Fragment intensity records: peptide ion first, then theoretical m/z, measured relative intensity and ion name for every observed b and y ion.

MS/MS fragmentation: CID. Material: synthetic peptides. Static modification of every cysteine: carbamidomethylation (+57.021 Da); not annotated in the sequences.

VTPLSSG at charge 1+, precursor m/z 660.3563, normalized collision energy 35
298.176 3 b3
411.260 8 b4
460.240 100 y5
498.292 13 b5
561.288 2 y6
585.324 15 b6

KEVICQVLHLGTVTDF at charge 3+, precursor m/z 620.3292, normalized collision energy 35
281.113 6 y2
382.161 6 y3
429.231 1 b7²⁺
481.229 2 y4
485.773 4 b8²⁺
554.303 2 b9²⁺
610.845 3 b10²⁺
639.298 2 y6
689.879 7 b12²⁺
739.413 44 b13²⁺
789.937 35 b14²⁺
847.451 100 b15²⁺

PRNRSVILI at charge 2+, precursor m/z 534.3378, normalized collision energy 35
245.186 22 y2
254.161 15 b2
262.656 8 b4²⁺
306.172 14 b5²⁺
350.739 1 y6²⁺
355.706 19 b6²⁺
358.270 2 y3
368.204 6 b3
412.248 57 b7²⁺
457.338 5 y4
468.791 100 b8²⁺
485.811 20 y8²⁺
524.305 23 b4
611.337 3 b5
700.472 9 y6
710.406 4 b6
814.515 25 y7
823.490 4 b7
936.574 6 b8

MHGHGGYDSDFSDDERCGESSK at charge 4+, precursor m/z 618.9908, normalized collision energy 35
193.082 1 b6³⁺
232.097 1 b4²⁺
234.145 2 y2
260.608 1 b5²⁺
269.107 13 b2
275.129 3 y7³⁺
289.119 4 b6²⁺
318.143 2 y8³⁺
321.177 6 y3
326.128 2 b3
353.131 1 b10³⁺
356.486 10 y9³⁺
370.650 8 b7²⁺
412.190 5 y7²⁺
428.164 38 b8²⁺
431.165 1 b12³⁺
463.187 12 b4
471.680 17 b9²⁺
472.861 8 y12³⁺
476.711 72 y8²⁺
507.241 2 y5
507.849 1 b14³⁺
511.204 7 y13³⁺
520.208 18 b5
529.193 40 b10²⁺
534.225 15 y9²⁺
540.214 3 y14³⁺
550.864 4 b15³⁺
577.230 9 b6
578.557 6 y15³⁺
591.738 17 y10²⁺
602.727 18 b11²⁺
602.897 18 b16³⁺
635.254 34 y11²⁺
646.243 4 b12²⁺
656.241 2 b17³⁺
667.272 4 y6
670.925 3 y18³⁺
703.757 8 b13²⁺
708.788 100 y12²⁺
716.612 4 y19³⁺
718.262 12 b19³⁺
735.619 37 y20³⁺
740.293 8 b7
747.273 2 b20³⁺
761.270 41 b14²⁺
766.302 53 y13²⁺
776.284 9 b21³⁺
781.305 81 y21³⁺
809.818 78 y14²⁺
823.373 2 y7
825.792 4 b15²⁺
855.320 10 b8
867.331 49 y15²⁺
942.352 2 b9
948.863 9 y16²⁺
952.415 3 y8
977.374 5 y17²⁺
1005.885 5 y18²⁺
1012.368 3 b18²⁺
1057.379 6 b10
1067.442 2 y9
1074.414 3 y19²⁺

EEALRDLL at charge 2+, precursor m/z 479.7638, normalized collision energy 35
245.186 12 y2
259.092 12 b2
330.130 6 b3
350.721 24 y6²⁺
357.674 9 b6²⁺
360.213 18 y3
414.217 45 b7²⁺
415.243 9 y7²⁺
443.214 9 b4
516.314 100 y4
599.315 6 b5
629.398 30 y5
700.435 33 y6
714.342 6 b6
827.426 21 b7

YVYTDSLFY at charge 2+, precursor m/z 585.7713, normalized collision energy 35
182.081 28 y1
263.139 11 b2
329.150 34 y2
426.202 15 b3
442.234 7 y3
527.250 6 b4
529.266 28 y4
642.277 10 b5
644.293 3 y5
729.309 8 b6
745.340 14 y6
842.393 31 b7
908.404 38 y7
989.461 100 b8

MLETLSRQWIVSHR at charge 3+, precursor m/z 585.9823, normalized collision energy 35
175.119 2 y1
245.132 8 b2
249.643 2 y4²⁺
306.185 1 y5²⁺
312.178 1 y2
374.174 4 b3
399.210 9 y3
416.223 2 b7²⁺
463.254 1 y7²⁺
475.222 3 b4
480.253 4 b8²⁺
498.278 31 y4
541.304 9 y8²⁺
573.292 16 b9²⁺
611.362 13 y5
629.834 9 b10²⁺
641.362 13 y10²⁺
675.338 2 b6
679.368 2 b11²⁺
691.886 32 y11²⁺
756.408 100 y12²⁺
791.414 2 b13²⁺
797.442 4 y6
812.950 20 y13²⁺
831.439 2 b7
925.500 3 y7
959.498 4 b8
1145.577 3 b9
1258.661 1 b10

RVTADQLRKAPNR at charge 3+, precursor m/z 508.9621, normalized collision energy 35
175.119 4 y1
386.215 5 y3
427.770 2 y7²⁺
428.262 2 b4
457.252 8 y4
470.770 9 b8²⁺
491.799 100 y8²⁺
534.817 3 b9²⁺
543.289 48 b5
549.312 2 y9²⁺
570.336 2 b10²⁺
585.347 9 y5
618.862 1 b11²⁺
635.355 6 y11²⁺
671.347 3 b6
675.884 23 b12²⁺
684.889 23 y12²⁺
784.431 2 b7

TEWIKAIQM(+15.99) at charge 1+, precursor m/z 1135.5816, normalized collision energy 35
417.177 22 b3
530.261 24 b4
606.328 16 y5
658.356 11 b5
719.412 8 y6
729.393 63 b6
842.477 100 b7
905.491 14 y7
970.536 46 b8

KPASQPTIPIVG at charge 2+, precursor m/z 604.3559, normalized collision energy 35
175.108 2 y2
288.192 1 y3
384.224 4 b4
385.245 62 y4
460.764 5 b9²⁺
498.329 2 y5
512.283 12 b5
517.306 20 b10²⁺
566.840 94 b11²⁺
696.429 10 y7
710.383 2 b7
823.467 100 b8
824.488 34 y8
1033.604 28 b10

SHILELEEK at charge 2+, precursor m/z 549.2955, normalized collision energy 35
225.098 57 b2
226.137 4 b4²⁺
259.645 1 y4²⁺
276.155 13 y2
338.182 45 b3
405.198 3 y3
451.266 8 b4
476.243 1 b8²⁺
505.779 21 y8²⁺
518.282 14 y4
580.309 10 b5
647.325 18 y5
693.393 7 b6
760.409 80 y6
822.436 23 b7
873.493 100 y7
951.478 7 b8

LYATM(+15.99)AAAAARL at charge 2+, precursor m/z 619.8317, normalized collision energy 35
277.155 19 b2
288.203 30 y2
348.192 8 b3
359.240 29 y3
395.716 4 y8²⁺
430.277 42 y4
446.239 8 y9²⁺
449.239 6 b4
481.758 12 y10²⁺
501.314 42 y5
554.284 100 b11²⁺
563.290 20 y11²⁺
572.352 32 y6
596.275 18 b5
643.389 32 y7
667.312 10 b6
738.349 18 b7
790.424 21 y8
809.386 19 b8
880.423 19 b9
891.472 27 y9
951.460 27 b10
962.509 58 y10
1125.572 1 y11

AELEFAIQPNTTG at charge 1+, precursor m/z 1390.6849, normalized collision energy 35
443.214 3 b4
489.230 8 y5
590.282 8 b5
617.289 27 y6
661.319 26 b6
730.373 10 y7
774.403 55 b7
801.410 7 y8
902.462 100 b8
948.479 6 y9
999.515 4 b9
1077.521 2 y10
1113.557 6 b10
1190.605 2 y11
1214.605 12 b11
1315.653 49 b12
1319.648 4 y12

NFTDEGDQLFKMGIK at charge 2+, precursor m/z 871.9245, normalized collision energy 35
262.119 7 b2
317.218 17 y3
363.166 5 b3
418.757 7 y7²⁺
448.259 29 y4
478.193 7 b4
482.786 7 y8²⁺
568.810 5 y10²⁺
576.354 36 y5
607.236 12 b5
633.332 33 y11²⁺
648.299 5 b11²⁺
664.257 7 b6
690.845 14 y12²⁺
713.819 5 b12²⁺
723.422 40 y6
741.369 100 y13²⁺
742.330 19 b13²⁺
779.284 40 b7
798.872 17 b14²⁺
814.903 17 y14²⁺
836.506 60 y7
907.343 7 b8
964.565 55 y8
1020.427 12 b9
1079.592 19 y9
1136.613 52 y10
1167.495 10 b10
1265.656 40 y11
1295.590 5 b11
1380.683 29 y12
1426.631 14 b12
1481.730 26 y13
1483.652 14 b13
1596.736 17 b14